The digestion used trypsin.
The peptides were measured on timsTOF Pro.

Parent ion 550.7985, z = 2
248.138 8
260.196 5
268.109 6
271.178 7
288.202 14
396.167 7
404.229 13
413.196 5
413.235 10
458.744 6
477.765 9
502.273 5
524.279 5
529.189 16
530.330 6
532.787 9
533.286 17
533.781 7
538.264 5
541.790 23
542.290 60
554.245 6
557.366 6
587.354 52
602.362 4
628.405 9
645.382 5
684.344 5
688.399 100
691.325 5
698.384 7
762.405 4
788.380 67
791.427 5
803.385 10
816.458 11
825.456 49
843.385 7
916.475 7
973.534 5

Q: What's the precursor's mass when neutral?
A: Multiplying (m/z − 1.00728) by 2 gives a neutral mass of 1099.582 Da.

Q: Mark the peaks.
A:
288.202	y2+ +IR
530.330	y4+ +IE
587.354	y5+ +G
688.399	y6+ +T
825.456	y7+ +H
413.235	y7++
413.196	b3+ +QFH
684.344	b6+ +TGI
271.178	y2-NH3+
404.229	y7-H2O++
477.765	y8-H2O++
396.167	b3-NH3+
554.245	b5-NH3+
248.138	a2+
541.790	prec-H2O++
542.290	prec-NH3++

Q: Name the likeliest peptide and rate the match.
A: QFHTGIEIR
Probability: 99%